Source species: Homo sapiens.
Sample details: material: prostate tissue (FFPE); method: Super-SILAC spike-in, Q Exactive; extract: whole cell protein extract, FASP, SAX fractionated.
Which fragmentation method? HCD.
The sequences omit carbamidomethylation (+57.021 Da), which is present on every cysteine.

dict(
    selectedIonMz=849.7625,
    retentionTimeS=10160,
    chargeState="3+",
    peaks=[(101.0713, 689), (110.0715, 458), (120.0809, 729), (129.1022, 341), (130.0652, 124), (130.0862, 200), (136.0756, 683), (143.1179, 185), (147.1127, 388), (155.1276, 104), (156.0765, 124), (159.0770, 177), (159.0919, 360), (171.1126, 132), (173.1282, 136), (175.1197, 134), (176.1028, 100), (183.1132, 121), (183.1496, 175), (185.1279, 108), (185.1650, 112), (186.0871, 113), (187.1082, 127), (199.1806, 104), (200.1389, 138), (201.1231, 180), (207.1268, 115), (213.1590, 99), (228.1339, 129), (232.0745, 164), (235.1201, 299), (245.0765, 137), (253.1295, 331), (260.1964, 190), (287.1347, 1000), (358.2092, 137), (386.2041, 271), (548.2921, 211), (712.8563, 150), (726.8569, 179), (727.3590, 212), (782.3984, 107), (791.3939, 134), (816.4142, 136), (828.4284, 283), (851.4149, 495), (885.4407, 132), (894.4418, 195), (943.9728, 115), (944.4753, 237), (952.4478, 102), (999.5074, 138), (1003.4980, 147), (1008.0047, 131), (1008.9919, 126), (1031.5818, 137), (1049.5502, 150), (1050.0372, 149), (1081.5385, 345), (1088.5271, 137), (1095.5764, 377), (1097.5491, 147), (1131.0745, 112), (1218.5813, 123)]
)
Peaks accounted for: immonium Q = 101.0713, immonium H = 110.0715, immonium F = 120.0809, y1-H2O = 129.1022, y1-NH3 = 130.0862, immonium Y = 136.0756, y1 = 147.1127, b2 = 159.0770, internal SL-CO = 173.1282, internal SL-H2O = 183.1132, internal GQ = 186.0871, internal VS = 187.1082, internal QV-CO = 200.1389, internal SL = 201.1231, internal QV = 228.1339, internal PH = 235.1201, y2 = 260.1964, b3 = 287.1347, a4 = 358.2092, b4 = 386.2041, y9^2 = 548.2921, b13^2 = 726.8569, b13^2 M+1 = 727.3590, y13^2 = 782.3984, parent-CH4SO^3 = 828.4284, y7 = 885.4407, y15^2 = 894.4418, y16^2 = 943.9728, y16^2 M+1 = 944.4753, y17^2 = 1008.0047, y9-CH4SO = 1031.5818, y18^2 = 1081.5385, y9 = 1095.5764, y19^2 = 1131.0745, b11 = 1218.5813
Suggested sequence: TGQVFQVSHSFPHPLYDM[+15.9949]SLLK
Confidence: 0.99
Also possible: none close
Mods: oxidation on M18; Calculated monoisotopic mass: 2546.2628 Da; Intensity explained: 67%; From protein: Prostate-specific antigen (KLK3, P07288); Protein positions: 86-107; Species: Homo sapiens; Order not fixed by the main ion series: T1-G2, S8-H9, S10-F11, P12-H13, P14-L15, Y16-L20